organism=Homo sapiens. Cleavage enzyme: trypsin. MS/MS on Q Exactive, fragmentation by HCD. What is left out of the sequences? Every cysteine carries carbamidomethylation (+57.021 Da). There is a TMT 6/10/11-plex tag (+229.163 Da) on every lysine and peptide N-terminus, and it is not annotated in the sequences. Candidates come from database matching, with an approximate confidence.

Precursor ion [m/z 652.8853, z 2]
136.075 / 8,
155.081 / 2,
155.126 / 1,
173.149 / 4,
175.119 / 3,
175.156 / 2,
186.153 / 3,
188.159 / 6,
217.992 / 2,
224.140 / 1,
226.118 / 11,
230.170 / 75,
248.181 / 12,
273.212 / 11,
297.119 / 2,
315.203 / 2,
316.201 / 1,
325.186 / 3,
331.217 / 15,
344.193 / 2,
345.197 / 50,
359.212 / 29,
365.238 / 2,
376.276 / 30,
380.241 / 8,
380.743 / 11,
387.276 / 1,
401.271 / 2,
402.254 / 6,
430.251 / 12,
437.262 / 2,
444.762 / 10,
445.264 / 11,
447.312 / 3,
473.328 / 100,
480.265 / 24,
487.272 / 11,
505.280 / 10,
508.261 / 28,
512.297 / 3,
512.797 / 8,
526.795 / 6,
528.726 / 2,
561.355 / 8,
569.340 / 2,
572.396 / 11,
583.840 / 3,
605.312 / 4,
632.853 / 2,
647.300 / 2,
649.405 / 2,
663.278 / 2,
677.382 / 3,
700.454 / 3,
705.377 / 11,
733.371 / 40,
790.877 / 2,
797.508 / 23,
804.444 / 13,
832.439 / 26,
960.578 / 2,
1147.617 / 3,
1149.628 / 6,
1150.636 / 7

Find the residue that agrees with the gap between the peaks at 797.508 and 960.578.
The match is tyrosine (Y): gap 163.070, residue mass 163.063.

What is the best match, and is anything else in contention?
DYPQVPK
Match probability: 99%
Other contenders: n/a

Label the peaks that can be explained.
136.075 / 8 [Imm-Y],
155.081 / 2 [none],
155.126 / 1 [none],
173.149 / 4 [none],
175.119 / 3 [none],
175.156 / 2 [none],
186.153 / 3 [none],
188.159 / 6 [none],
217.992 / 2 [none],
224.140 / 1 [none],
226.118 / 11 [int(PQ)],
230.170 / 75 [whole tag],
248.181 / 12 [none],
273.212 / 11 [none],
297.119 / 2 [none],
315.203 / 2 [none],
316.201 / 1 [none],
325.186 / 3 [int(PQV)],
331.217 / 15 [none],
344.193 / 2 [none],
345.197 / 50 [b1],
359.212 / 29 [none],
365.238 / 2 [none],
376.276 / 30 [y1],
380.241 / 8 [none],
380.743 / 11 [none],
387.276 / 1 [none],
401.271 / 2 [none],
402.254 / 6 [none],
430.251 / 12 [none],
437.262 / 2 [none],
444.762 / 10 [none],
445.264 / 11 [none],
447.312 / 3 [none],
473.328 / 100 [y2],
480.265 / 24 [a2],
487.272 / 11 [none],
505.280 / 10 [none],
508.261 / 28 [b2],
512.297 / 3 [none],
512.797 / 8 [none],
526.795 / 6 [none],
528.726 / 2 [none],
561.355 / 8 [none],
569.340 / 2 [none],
572.396 / 11 [y3],
583.840 / 3 [none],
605.312 / 4 [b3],
632.853 / 2 [none],
647.300 / 2 [none],
649.405 / 2 [none],
663.278 / 2 [none],
677.382 / 3 [none],
700.454 / 3 [y4],
705.377 / 11 [a4],
733.371 / 40 [b4],
790.877 / 2 [none],
797.508 / 23 [y5],
804.444 / 13 [a5],
832.439 / 26 [b5],
960.578 / 2 [y6],
1147.617 / 3 [none],
1149.628 / 6 [none],
1150.636 / 7 [none]

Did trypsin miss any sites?
There are none.

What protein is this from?
Protein O-glucosyltransferase 1 (POGLUT1, Q8NBL1), residues 133 to 139.